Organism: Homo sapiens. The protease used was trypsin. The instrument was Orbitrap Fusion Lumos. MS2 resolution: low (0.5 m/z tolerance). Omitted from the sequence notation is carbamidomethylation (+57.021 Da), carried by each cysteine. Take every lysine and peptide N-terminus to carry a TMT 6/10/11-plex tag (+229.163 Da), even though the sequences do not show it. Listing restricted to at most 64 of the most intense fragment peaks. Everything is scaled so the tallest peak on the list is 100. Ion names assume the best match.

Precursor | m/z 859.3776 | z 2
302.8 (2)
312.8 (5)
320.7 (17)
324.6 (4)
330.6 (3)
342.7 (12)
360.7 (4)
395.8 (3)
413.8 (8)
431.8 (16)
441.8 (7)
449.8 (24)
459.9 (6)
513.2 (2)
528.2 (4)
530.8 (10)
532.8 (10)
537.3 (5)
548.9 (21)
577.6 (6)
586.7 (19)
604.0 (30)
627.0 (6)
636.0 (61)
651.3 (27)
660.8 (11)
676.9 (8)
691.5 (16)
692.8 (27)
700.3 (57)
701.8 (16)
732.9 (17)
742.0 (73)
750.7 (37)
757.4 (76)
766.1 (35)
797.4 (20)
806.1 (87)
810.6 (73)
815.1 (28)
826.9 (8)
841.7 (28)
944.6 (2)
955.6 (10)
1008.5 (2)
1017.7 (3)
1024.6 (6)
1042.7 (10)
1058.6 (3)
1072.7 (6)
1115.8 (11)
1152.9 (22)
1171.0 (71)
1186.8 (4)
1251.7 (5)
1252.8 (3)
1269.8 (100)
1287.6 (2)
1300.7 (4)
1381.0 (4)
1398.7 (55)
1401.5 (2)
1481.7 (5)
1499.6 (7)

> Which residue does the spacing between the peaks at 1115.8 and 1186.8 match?
Delta = 71.0; match: alanine (A) (residue mass 71.0).

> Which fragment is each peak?
- y9, 1058.6
- y10 +G, 1115.8
- y11 +A, 1186.8
- y12 +T, 1287.6
- b5, 660.8
- b7 +S[Phospho]Q, 955.6
- b8 +S, 1042.7
- b9 +Q, 1171.0
- b10 +V, 1269.8
- b11 +E, 1398.7
- y10-H3PO4, 1017.7
- b8-H3PO4, 944.6
- b8-H2O, 1024.6
- b9-H3PO4, 1072.7
- b10-H2O, 1251.7
- b11-H3PO4, 1300.7
- b12-H2O, 1481.7
- parent-H3PO4²⁺, 810.6

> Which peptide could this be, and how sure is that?
SNTAGS[Phospho]QSQVETEA
Estimated confidence: good, 95%

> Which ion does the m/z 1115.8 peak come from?
The signal at m/z 1115.8 is annotated y10: the last 10 residues (GSQSQVETEA), charge 1+.